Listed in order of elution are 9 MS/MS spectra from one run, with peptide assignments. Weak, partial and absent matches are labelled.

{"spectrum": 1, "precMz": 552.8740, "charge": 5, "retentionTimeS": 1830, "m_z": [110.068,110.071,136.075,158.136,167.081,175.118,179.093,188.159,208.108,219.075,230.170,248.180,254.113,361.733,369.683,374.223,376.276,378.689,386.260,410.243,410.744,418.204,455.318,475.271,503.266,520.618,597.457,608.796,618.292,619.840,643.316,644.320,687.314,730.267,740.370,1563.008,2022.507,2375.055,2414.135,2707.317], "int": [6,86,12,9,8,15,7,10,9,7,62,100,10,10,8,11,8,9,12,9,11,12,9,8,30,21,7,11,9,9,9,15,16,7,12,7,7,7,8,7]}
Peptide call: no confident match
Observed mass: 2759.334 Da

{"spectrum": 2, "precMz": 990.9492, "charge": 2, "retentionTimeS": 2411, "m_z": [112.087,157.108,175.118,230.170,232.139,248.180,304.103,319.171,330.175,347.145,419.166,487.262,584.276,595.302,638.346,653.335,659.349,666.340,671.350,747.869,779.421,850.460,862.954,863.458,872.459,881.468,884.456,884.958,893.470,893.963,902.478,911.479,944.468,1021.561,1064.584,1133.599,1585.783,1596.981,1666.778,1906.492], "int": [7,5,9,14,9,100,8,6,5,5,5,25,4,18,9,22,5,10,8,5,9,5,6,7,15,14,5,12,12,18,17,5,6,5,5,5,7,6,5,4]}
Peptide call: unidentified
Observed mass: 1979.884 Da

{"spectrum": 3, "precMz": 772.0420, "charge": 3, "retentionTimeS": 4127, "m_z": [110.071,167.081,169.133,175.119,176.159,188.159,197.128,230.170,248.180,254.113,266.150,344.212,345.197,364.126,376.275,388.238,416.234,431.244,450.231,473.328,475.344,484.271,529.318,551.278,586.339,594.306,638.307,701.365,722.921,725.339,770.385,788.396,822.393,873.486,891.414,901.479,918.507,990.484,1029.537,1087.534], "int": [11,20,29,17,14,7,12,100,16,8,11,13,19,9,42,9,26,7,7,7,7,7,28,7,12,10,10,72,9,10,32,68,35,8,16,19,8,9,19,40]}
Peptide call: unidentified
Observed mass: 2313.104 Da

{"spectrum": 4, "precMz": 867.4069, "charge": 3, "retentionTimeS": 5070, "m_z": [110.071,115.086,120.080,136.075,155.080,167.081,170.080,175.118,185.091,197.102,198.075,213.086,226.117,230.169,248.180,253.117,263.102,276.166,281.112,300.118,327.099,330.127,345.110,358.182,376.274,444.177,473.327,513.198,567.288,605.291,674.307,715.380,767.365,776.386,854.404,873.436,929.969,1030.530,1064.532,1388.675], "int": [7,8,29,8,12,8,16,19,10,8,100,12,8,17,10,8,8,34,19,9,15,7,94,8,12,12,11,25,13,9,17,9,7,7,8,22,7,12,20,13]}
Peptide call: none found
Observed mass: 2599.199 Da

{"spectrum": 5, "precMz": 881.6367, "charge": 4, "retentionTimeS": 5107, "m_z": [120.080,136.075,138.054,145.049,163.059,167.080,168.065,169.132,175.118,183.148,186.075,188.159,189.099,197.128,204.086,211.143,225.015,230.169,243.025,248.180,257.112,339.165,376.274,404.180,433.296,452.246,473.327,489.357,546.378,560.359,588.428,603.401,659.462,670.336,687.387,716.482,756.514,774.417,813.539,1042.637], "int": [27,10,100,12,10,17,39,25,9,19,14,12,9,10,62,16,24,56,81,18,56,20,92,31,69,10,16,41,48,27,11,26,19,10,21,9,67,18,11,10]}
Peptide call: not identified
Observed mass: 3522.518 Da

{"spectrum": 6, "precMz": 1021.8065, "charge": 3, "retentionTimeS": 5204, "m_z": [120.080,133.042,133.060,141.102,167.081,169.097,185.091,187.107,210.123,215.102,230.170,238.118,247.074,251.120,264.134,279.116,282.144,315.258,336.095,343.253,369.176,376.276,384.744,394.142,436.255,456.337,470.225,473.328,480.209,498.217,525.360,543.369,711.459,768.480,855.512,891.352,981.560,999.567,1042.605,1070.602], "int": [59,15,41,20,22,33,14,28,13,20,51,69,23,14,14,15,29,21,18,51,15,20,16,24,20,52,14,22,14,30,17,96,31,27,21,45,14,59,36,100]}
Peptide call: no confident match
Observed mass: 3062.398 Da

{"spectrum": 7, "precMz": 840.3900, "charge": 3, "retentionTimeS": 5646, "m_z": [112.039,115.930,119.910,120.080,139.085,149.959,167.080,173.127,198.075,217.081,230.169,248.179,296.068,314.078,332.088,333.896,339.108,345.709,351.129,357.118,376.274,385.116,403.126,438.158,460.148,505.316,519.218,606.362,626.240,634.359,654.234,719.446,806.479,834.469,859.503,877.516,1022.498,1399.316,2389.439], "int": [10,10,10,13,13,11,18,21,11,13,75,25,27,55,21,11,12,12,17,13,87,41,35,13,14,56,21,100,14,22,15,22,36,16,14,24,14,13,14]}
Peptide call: not identified
Observed mass: 2518.148 Da

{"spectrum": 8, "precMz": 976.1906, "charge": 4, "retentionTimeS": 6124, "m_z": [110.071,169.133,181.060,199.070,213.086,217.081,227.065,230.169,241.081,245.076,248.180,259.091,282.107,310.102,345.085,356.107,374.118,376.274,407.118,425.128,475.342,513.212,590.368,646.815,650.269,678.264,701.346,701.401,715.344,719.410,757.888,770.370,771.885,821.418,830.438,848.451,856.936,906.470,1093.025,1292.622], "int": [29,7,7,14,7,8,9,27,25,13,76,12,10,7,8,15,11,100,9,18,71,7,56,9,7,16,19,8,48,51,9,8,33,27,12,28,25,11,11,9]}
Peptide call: not identified
Observed mass: 3900.733 Da

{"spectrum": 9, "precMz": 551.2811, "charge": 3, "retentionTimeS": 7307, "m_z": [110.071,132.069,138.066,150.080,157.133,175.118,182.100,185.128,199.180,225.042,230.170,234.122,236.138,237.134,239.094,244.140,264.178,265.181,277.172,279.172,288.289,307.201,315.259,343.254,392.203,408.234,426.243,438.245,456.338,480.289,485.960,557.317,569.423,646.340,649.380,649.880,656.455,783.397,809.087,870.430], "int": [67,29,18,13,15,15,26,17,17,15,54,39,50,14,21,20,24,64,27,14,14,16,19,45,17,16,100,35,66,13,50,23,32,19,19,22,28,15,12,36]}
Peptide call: no reliable match
Observed mass: 1650.821 Da

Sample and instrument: Sample organism: Homo sapiens. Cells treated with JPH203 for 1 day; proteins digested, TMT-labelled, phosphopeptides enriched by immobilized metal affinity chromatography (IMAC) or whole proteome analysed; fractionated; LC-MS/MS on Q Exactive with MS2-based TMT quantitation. Recorded for this sample: strain: KKU-100; material: biliary tract cancer cells; extract: IMAC phosphopeptide enrichment. The enzyme used for digestion was trypsin. Run on Q Exactive.